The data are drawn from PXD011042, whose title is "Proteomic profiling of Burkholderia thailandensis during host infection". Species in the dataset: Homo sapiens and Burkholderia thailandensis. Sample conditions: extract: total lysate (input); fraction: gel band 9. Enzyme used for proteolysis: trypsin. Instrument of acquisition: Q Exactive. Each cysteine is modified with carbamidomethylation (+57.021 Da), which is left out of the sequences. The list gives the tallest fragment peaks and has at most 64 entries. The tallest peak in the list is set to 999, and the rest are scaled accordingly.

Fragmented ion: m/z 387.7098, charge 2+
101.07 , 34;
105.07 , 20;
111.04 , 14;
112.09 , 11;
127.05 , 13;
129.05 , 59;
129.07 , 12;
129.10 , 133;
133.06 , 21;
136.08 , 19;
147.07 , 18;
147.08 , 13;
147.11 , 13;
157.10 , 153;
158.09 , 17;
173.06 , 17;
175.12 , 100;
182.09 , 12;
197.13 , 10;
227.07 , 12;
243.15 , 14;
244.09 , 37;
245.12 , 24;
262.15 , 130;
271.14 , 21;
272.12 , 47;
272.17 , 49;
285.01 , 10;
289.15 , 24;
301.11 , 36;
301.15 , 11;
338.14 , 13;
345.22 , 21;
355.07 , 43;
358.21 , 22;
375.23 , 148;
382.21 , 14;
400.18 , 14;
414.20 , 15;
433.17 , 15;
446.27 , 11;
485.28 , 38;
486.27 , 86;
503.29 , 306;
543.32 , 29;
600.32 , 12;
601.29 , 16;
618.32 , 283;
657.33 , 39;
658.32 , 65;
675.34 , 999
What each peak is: 175.12 (y1 +R) | 262.15 (y2 +S) | 375.23 (y3 +L) | 503.29 (y4 +Q) | 618.32 (y5 +D) | 675.34 (y6 +G) | 157.10 (b2 +VG) | 272.12 (b3 +D) | 400.18 (b4 +Q) | 158.09 (y1-NH3) | 245.12 (y2-NH3) | 358.21 (y3-NH3) | 485.28 (y4-H2O) | 486.27 (y4-NH3) | 243.15 (y4-H2O++) | 601.29 (y5-NH3) | 301.15 (y5-NH3++) | 657.33 (y6-H2O) | 658.32 (y6-NH3) | 129.10 (a2) | 173.06 (int GD) | 244.09 (int DQ) | 301.11 (int GDQ) | 414.20 (int GDQL) | 101.07 (imm. Q) | 112.09 (imm. R-NH3)
Match: VGDQLSR
Estimated confidence: firm
Modifications: none; Precursor mass error: +2.4 ppm; Bonds covered: 6 of 6; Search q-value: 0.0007; Protein: Phosphoribosyl transferase domain protein (C7S16_0908, A0AAW9CRZ6); Location: 49-55; Observed mass: 773.405 Da